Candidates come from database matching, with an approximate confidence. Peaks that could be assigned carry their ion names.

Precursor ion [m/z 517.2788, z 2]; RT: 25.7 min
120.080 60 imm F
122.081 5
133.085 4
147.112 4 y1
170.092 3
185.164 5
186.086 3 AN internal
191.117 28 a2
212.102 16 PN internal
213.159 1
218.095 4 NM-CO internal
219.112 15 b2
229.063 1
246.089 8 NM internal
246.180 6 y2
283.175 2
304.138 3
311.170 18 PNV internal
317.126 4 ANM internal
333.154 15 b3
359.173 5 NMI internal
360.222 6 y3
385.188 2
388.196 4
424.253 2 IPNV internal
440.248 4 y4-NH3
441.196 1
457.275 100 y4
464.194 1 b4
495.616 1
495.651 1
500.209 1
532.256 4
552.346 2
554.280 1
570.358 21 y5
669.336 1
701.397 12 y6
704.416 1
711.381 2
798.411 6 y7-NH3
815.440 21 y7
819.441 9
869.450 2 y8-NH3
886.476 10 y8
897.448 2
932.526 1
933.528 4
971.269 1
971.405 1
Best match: FANMIPNVK
How sure: confident, 99%
Lower-ranked matches: none
Error: +0.4 ppm
Share of listed intensity explained: 85%
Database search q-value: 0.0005

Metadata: Sampled organism(s): Spironucleus salmonicida. Experimental condition: extract: native anti-HA co-immunoprecipitation eluate. Enzyme used for proteolysis: trypsin. Recorded on Orbitrap Fusion Lumos.